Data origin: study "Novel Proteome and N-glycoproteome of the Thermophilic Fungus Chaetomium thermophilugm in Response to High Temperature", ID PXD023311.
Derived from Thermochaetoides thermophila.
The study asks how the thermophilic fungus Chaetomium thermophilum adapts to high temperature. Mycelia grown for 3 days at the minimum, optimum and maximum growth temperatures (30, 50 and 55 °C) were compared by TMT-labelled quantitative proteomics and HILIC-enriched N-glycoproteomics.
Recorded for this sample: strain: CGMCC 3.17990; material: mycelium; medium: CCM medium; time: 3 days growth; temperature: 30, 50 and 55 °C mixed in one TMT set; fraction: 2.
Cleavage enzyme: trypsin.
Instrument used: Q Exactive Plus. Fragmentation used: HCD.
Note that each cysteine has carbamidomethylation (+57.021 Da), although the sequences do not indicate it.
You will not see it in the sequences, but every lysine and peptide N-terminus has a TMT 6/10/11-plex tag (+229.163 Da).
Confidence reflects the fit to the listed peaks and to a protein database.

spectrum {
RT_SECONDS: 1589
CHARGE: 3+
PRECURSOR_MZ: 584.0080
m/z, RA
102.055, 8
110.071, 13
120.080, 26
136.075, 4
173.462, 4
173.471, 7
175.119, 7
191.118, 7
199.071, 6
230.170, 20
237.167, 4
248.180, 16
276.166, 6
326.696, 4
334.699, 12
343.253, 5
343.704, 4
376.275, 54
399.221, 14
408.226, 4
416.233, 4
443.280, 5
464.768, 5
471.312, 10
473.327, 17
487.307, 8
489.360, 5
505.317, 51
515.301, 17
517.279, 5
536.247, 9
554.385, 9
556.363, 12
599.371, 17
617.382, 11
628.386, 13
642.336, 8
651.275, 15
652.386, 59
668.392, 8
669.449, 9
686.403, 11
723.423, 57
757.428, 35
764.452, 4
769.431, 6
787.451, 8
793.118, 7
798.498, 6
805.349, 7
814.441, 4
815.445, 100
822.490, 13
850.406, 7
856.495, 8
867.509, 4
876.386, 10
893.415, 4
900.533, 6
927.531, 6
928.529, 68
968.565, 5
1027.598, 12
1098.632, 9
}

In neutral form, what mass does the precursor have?
The value is 1749.002 Da, the product of (m/z − 1.00728) and 3.

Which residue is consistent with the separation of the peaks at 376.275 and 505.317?
Spacing 129.042 -> glutamate (E), residue mass 129.043.

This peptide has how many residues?
Number of residues: 11.

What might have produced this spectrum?
IQQSELVAFEK - 99%

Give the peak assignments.
- y1, 376.28
- y2, 505.32
- y3, 652.39
- y3^2, 326.70
- y4, 723.42
- y5, 822.49
- b1, 343.25
- b2, 471.31
- b3, 599.37
- b4, 686.40
- b5, 815.45
- b6, 928.53
- b7, 1027.60
- b8, 1098.63
- y2-H2O, 487.31
- b4-H2O, 668.39
- a5, 787.45
- a6, 900.53
- immonium E, 102.06
- immonium F, 120.08
- cleaved tag, 230.17

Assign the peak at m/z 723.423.
You are looking at y4 at m/z 723.423, which corresponds to the last 4 residues (AFEK), charge 1+.

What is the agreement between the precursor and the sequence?
Expected m/z 584.0099; deviation -3.2 ppm.

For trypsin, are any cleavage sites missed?
Count: 0.